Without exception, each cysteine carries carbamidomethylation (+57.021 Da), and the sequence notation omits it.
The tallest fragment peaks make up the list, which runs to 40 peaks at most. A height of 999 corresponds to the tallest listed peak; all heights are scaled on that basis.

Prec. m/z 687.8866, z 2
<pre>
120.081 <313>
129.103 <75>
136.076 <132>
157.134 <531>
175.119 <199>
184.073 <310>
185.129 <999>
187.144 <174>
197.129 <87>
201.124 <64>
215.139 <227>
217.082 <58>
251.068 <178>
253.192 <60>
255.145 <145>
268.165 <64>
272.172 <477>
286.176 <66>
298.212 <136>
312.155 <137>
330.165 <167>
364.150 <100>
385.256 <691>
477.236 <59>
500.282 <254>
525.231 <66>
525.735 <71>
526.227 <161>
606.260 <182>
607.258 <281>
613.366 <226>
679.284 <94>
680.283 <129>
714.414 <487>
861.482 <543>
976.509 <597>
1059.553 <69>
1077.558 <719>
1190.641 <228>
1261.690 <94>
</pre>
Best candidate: LALTDFTIDIPR
Chance of being right: 99%
Precursor mass error: +2.3 ppm
Matched intensity: 81%
Backbone bonds with an ion: 11 of 11
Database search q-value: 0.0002
Source protein: Large ribosomal subunit protein eL14 domain-containing protein (D9Q98_005736, A0A9D4YW79)
Neutral mass: 1373.759 Da
Residues whose order the peaks leave open: none
Explained peaks: 120.081: imm(F); 157.134: a2; 175.119: y1; 185.129: b2; 187.144: int. LT-CO; 197.129: int. LT-H2O; 215.139: int. LT; 217.082: int. TD; 255.145: y2-NH3; 268.165: int. ALT-H2O; 272.172: y2; 286.176: int. ALT; 298.212: b3; 312.155: int. LTD-H2O; 330.165: int. LTD; 364.150: int. TDF; 385.256: y3; 477.236: int. LTDF; 500.282: y4; 613.366: y5; 714.414: y6; 861.482: y7; 976.509: y8; 1059.553: y9-H2O; 1077.558: y9; 1190.641: y10; 1261.690: y11

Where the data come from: This sample is of Chlorella vulgaris origin. Experimental condition: material: whole cells; treatment: spark discharge; extract: pellet; time: directly processed. The protein sample was treated with trypsin for digestion. The instrument in this experiment was Q Exactive; ions were fragmented by HCD.